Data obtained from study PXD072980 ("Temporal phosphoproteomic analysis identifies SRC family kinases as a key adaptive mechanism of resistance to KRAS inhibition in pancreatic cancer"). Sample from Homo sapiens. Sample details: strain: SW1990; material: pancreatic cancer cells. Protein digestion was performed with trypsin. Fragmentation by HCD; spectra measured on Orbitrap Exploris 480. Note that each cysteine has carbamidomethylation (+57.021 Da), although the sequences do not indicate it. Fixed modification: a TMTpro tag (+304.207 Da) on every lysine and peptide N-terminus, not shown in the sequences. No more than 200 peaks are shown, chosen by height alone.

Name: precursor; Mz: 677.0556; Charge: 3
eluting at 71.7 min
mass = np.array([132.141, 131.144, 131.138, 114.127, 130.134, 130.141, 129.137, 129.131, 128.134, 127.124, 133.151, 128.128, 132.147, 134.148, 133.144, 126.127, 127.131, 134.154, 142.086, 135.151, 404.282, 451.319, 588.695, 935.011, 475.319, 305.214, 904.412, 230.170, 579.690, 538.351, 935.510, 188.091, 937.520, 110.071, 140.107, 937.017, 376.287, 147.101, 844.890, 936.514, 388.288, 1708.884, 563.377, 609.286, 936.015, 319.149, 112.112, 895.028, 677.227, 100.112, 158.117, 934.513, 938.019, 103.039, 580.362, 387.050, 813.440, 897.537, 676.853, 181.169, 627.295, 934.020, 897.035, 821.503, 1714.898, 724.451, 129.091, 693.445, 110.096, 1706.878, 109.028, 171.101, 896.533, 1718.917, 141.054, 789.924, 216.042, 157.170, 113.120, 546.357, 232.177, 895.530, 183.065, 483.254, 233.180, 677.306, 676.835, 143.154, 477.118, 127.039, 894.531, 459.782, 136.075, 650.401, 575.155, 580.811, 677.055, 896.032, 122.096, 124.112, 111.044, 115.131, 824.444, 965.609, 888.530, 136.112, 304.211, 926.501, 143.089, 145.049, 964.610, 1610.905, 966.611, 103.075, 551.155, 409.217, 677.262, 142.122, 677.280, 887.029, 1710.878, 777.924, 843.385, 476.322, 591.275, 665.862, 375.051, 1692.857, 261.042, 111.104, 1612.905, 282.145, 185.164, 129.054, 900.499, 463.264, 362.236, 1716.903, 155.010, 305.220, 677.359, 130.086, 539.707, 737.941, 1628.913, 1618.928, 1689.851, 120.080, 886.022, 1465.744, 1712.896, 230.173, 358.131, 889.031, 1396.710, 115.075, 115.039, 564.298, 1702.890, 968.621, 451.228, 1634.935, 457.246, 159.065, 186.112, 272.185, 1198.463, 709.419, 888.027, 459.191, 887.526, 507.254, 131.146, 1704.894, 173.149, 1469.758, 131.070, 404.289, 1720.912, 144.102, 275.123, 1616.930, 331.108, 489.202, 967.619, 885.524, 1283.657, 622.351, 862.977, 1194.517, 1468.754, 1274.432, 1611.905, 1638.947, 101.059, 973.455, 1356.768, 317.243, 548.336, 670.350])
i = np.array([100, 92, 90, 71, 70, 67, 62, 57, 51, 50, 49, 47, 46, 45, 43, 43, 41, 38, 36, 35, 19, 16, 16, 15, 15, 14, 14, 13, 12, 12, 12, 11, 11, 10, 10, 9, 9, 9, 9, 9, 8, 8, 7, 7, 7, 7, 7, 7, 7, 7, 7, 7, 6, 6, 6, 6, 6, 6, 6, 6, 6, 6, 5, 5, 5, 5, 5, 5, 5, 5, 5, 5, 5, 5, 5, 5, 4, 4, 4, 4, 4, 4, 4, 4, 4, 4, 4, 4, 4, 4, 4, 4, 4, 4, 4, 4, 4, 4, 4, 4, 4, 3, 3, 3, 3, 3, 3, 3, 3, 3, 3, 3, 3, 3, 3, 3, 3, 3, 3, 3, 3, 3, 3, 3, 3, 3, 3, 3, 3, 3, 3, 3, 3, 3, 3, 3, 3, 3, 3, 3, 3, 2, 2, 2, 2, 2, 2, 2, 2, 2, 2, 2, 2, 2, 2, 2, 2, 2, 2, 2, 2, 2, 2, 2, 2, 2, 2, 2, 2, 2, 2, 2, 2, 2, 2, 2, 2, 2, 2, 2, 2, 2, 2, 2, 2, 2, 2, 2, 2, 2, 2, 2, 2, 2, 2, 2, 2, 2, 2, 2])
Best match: VAAY[Phospho]DKLEK
Confidence in the match: confident
PTMs: phosphorylation on Y4 | Calculated monoisotopic mass: 2028.1478 Da | Explained intensity: 60% | Protein's organism: Homo sapiens | Measured neutral mass: 2028.145 Da
Fragment assignments: [(126.127, "reporter ion"), (127.124, "reporter ion"), (127.131, "reporter ion"), (128.128, "reporter ion"), (128.134, "reporter ion"), (129.131, "reporter ion"), (129.137, "reporter ion"), (130.134, "reporter ion"), (130.141, "reporter ion"), (131.138, "reporter ion"), (131.144, "reporter ion"), (131.146, "reporter ion"), (132.141, "reporter ion"), (132.147, "reporter ion"), (133.144, "reporter ion"), (133.151, "reporter ion"), (134.148, "reporter ion"), (134.154, "reporter ion"), (135.151, "reporter ion"), (136.075, "Y immonium"), (216.042, "Y(ph) immonium"), (305.214, "whole tag"), (376.287, "a1"), (404.282, "b1"), (451.319, "y1"), (475.319, "b2"), (476.322, "b2 isotope"), (546.357, "b3"), (563.377, "y4++"), (580.362, "y2"), (677.055, "prec+++"), (693.445, "y3"), (777.924, "y7++"), (789.924, "b8++"), (813.440, "y8++"), (904.412, "b5")]